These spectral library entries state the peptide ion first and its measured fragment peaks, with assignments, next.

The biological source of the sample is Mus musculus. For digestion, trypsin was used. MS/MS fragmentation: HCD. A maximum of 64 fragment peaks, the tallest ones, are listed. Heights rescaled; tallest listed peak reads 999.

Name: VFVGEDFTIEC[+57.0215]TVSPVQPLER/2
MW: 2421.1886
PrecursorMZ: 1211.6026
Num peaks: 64
102.835 40
120.081 156 F immonium
126.055 144
134.649 43
138.055 999
144.065 62
168.065 488
175.119 212 y1+
186.076 162
204.086 440
219.149 207 a2+
247.144 338 b2+
286.139 72 int(VGE)
290.087 112
302.098 67 int(GED)
304.162 62 y2+
308.098 43
346.140 45
346.212 62 b3+
366.139 230
388.121 57
401.166 135 int(VGED)
433.209 64 int(FVGE)
497.272 61 y4-NH3+
514.298 667 y4+
532.202 44
548.235 106
629.292 35 b6-H2O+
631.270 67
642.357 156 y5+
645.287 51
647.303 80 b6+
695.300 43
744.355 51
766.376 38 a7+
778.340 55
794.373 48 b7+
796.352 42
838.478 771 y7+
877.409 127 b8-H2O+
891.417 62
895.419 48 b8+
925.509 760 y8+
990.490 67 b9-H2O+
1024.579 181 y9+
1089.786 47
1090.122 68
1090.458 50
1125.625 213 y10+
1137.545 37 b10+
1157.487 43
1157.820 69
1158.151 43
1285.657 397 y11+
1396.692 80 y12-H2O+
1414.699 655 y12+
1527.782 301 y13+
1553.155 40
1625.677 37
1628.831 262 y14+
1634.183 119
1775.900 102 y15+
1890.929 84 y16+
2078.005 52
Match probability: 99%

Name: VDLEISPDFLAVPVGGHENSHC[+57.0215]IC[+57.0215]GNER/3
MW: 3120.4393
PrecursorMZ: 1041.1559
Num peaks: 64
110.071 119 H immonium
115.716 236
126.055 127
129.102 57
138.055 232
168.066 98
175.119 49 y1+
186.076 85
201.124 62
204.087 212
213.087 36
215.103 67 b2+
215.139 37
229.118 53
243.134 127
266.161 255
310.176 53 b3-H2O+
328.187 136 b3+
357.141 36
358.161 115 int(DLE)
360.155 69 int(PDF)
413.230 40
429.235 50 a4+
430.139 35
447.235 369
448.150 44
457.230 186 b4+
471.245 52 int(DLEI)
473.239 49 int(PDFL)
544.278 124 int(PDFLA)
570.314 45 b5+
577.208 96
594.304 107
595.218 48
631.309 81
635.257 49 y5+
643.345 73 int(PDFLAV)
695.351 52
704.283 256
730.377 56
732.277 531
745.346 62
813.829 48 y14++
855.383 71
860.372 999
878.384 36
903.380 56 y16-NH3++
908.369 45 y7+
911.889 472 y16++
926.420 169
950.437 39
961.424 74 y17++
996.942 75 y18++
1005.427 33
1023.436 155
1024.420 68
1053.485 38 y19++
1127.019 38 y20++
1233.059 160 y22++
1246.504 34 y10+
1276.576 122 y23++
1333.620 54
1626.651 44 y14+
1822.772 246 y16+
Match probability: 99%